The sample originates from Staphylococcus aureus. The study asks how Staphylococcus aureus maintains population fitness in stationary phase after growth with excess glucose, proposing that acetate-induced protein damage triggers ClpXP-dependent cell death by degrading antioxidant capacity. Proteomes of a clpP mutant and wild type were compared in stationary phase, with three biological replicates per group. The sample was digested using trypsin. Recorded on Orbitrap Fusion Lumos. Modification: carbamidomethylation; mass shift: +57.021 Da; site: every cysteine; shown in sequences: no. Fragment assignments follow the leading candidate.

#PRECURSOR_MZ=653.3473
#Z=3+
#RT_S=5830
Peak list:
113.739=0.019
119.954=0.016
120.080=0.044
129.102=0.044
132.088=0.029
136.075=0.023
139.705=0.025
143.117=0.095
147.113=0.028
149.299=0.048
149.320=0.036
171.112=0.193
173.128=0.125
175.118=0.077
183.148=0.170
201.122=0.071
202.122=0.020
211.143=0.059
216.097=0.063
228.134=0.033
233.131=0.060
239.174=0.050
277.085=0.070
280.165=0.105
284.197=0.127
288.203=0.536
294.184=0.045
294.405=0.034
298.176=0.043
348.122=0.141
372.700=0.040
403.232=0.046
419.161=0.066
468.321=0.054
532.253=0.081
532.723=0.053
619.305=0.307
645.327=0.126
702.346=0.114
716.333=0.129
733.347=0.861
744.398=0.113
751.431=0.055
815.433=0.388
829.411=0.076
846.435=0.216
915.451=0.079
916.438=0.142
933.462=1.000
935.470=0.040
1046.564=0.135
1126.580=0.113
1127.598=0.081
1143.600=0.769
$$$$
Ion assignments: 175.118 is y1+ +R; 288.203 is y2+ +I; 403.232 is y3+ +D; 202.122 is y3++; 619.305 is y5+ +SE; 733.347 is y6+ +N; 846.435 is y7+ +L; 933.462 is y8+ +S; 1143.600 is y10+ +PI; 171.112 is b2+ +VA; 284.197 is b3+ +L; 468.321 is b5+ +LA; 744.398 is b7+ +M(ox)E; 815.433 is b8+ +A; 829.411 is y7-NH3+; 915.451 is y8-H2O+; 916.438 is y8-NH3+; 1126.580 is y10-NH3+; 751.431 is b8-CH4SO+; 143.117 is a2+; 173.128 is internal-IS-CO; 183.148 is internal-PI-CO; 201.122 is internal-IS; 211.143 is internal-PI; 228.134 is internal-LN; 277.085 is internal-M(ox)E; 280.165 is internal-PIS-H2O; 298.176 is internal-PIS; 348.122 is internal-AM(ox)E; 419.161 is internal-AM(ox)EA
Proposed peptides:
- VALLAM(ox)EAPISLNSEDIR - 0.99
Formula: C84H144N22O29S
Calculated monoisotopic mass: 1957.0190 Da
Mass error: +0.5 ppm
Bond coverage: 12 of 17
Neutral mass: 1957.020 Da
Peptide ends: one end was not made by the enzyme
Stretches of unproven order: V1-A2, L4-A5, M6-E7, P9-I10, S14-E15